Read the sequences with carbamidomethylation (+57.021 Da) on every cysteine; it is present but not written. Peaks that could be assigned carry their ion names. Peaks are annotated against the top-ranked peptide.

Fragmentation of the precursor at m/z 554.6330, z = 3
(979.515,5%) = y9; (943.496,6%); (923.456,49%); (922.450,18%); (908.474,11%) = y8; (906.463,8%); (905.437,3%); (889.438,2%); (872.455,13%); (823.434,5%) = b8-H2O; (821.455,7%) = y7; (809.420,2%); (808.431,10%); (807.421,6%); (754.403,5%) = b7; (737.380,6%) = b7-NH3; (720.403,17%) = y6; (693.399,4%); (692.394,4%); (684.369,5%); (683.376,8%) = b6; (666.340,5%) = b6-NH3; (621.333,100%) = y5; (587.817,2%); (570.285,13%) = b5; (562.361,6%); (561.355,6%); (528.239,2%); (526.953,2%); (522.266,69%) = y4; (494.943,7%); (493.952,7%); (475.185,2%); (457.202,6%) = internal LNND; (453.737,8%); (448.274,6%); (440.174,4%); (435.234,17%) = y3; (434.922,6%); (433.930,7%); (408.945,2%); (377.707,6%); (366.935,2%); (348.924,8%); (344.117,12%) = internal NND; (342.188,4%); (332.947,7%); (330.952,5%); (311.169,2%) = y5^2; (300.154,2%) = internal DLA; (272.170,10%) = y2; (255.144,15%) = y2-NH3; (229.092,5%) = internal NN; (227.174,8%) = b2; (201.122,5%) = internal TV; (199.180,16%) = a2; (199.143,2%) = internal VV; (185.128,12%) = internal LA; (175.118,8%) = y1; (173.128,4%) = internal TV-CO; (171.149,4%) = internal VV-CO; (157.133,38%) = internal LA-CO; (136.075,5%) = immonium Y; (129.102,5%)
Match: LLNNDLASTVVSYPR - almost certain, 99%
Modified residues: none; Theoretical neutral mass: 1660.8784 Da; Explained intensity: 64%; Bond coverage: 11 of 14; Protein: 2-amino-3-carboxymuconate-6-semialdehyde decarboxylase (ACMSD, Q8TDX5); Position in protein: 95-109

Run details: The origin of the sample is Homo sapiens. Method used for fragmentation: HCD.